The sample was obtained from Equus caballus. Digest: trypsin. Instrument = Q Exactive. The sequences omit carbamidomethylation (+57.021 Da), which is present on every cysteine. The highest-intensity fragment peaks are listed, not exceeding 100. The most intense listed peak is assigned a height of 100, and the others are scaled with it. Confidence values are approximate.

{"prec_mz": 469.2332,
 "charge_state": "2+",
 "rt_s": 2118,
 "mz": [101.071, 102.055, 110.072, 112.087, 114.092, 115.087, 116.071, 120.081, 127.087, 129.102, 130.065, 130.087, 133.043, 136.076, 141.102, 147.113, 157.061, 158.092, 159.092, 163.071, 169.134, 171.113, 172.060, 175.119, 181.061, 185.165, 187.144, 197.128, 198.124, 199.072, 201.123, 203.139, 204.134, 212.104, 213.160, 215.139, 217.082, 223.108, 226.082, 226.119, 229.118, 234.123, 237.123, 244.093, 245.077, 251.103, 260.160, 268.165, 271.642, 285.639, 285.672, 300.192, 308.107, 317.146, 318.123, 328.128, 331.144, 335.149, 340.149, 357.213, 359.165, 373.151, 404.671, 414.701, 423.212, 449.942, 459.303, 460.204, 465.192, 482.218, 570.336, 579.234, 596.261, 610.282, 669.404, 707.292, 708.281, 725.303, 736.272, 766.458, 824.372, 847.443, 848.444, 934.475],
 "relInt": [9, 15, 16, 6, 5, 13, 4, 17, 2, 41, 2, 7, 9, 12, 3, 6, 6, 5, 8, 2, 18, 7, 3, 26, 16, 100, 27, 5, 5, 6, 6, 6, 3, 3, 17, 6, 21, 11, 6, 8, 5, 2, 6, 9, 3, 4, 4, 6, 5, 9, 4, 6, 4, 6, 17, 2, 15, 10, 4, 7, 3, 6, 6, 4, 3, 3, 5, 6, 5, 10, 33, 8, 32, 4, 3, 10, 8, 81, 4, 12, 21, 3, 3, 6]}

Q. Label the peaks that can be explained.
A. 175.119 (y1 +R); 335.149 (y2 +C); 482.218 (y3 +F); 596.261 (y4 +N); 725.303 (y5 +E); 824.372 (y6 +V); 213.160 (b2 +LV); 158.092 (y1-NH3); 318.123 (y2-NH3); 465.192 (y3-NH3); 579.234 (y4-NH3); 707.292 (y5-H2O); 708.281 (y5-NH3); 185.165 (a2); 201.123 (VE-CO internal); 226.082 (EN-H2O internal); 229.118 (VE internal); 244.093 (EN internal); 308.107 (FC internal); 102.055 (imm. E); 112.087 (imm. R-NH3); 120.081 (imm. F); 133.043 (imm. C(cam))

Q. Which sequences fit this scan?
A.
  LVENFCR (99%)

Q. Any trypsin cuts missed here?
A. It has none.

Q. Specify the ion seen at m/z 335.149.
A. m/z 335.149, ion y2, the last 2 residues (CR), charge 1+.

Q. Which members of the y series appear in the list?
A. y1, y2, y3, y4, y5 and y6.